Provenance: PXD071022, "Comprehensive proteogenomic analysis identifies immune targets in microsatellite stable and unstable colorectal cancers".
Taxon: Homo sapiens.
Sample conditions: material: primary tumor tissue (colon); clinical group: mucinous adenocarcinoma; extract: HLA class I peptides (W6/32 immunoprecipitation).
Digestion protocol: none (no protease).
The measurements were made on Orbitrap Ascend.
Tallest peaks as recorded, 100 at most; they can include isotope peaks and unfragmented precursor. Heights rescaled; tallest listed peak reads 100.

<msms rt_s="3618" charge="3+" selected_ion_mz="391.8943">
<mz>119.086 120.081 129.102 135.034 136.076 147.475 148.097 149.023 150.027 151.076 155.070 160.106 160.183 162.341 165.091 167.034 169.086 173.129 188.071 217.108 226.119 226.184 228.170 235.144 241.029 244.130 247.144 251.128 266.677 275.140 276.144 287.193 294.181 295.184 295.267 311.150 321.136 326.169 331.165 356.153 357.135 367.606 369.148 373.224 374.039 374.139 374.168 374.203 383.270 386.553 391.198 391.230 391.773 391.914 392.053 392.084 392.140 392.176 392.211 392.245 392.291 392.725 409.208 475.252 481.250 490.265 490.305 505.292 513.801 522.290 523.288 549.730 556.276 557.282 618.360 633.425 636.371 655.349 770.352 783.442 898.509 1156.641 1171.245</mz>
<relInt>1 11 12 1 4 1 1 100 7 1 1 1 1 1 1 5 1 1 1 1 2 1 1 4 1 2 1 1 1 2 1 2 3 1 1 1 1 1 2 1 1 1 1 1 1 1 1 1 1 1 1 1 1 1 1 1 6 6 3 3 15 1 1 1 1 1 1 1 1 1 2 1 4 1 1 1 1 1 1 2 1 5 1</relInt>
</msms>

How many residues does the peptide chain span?
It has 9 residues.

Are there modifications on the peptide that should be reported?
The answer is no.

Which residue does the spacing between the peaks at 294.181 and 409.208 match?
Delta = 115.027; match: aspartate (D) (residue mass 115.027).

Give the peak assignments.
294.181 = y2; 409.208 = y3; 556.276 = y4; 655.349 = y5; 783.442 = y6; 523.288 = y8^2; 391.198 = y3-H2O; 275.140 = b2-NH3; 373.224 = b3-H2O; 374.203 = b3-NH3; 120.081 = imm. F; 136.076 = imm. Y; 276.144 = b2-NH3 isotope; 295.184 = y2 isotope; 557.282 = y4 isotope

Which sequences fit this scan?
KYVKVFDKF - very high

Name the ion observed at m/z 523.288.
The peak at m/z 523.288 is assigned to y8^2, which represents the last 8 residues (YVKVFDKF), charge 2+.

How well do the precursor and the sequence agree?
We calculate m/z 391.8937, so the error is +1.4 ppm.

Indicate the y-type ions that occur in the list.
y2, y3, y4, y5, y6 and y8.